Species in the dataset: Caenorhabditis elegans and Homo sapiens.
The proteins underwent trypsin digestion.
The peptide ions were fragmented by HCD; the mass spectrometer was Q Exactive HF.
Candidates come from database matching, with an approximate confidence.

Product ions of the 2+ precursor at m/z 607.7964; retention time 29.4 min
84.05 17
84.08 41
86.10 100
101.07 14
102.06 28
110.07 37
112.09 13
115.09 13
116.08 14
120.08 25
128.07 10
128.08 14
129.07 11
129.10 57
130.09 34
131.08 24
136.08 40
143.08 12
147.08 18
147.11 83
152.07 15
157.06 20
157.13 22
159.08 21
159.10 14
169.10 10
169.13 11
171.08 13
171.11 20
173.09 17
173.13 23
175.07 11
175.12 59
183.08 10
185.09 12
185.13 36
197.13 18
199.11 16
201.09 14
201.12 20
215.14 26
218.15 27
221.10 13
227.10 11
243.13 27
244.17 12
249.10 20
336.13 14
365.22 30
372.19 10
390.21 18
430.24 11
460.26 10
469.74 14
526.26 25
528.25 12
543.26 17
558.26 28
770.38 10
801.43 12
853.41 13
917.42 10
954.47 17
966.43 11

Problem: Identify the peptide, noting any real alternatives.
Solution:
1. VPTM[+15.9949]EIESHR (confidence 99%)

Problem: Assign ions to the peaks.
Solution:
86.10	L/I immonium
175.12	y1
110.07	H immonium
102.06	E immonium
558.26	y9(2+)
526.26	y9-64(2+)
197.13	b2
954.47	y8-64
84.05	E-18 immonium
853.41	y7-64
112.09	R-17 immonium
528.25	y4
169.13	a2
917.42	y7
770.38	y6

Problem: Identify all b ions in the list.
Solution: b2.

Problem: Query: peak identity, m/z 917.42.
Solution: m/z 917.42 corresponds to y7, i.e. the last 7 residues (MEIESHR), charge 1+.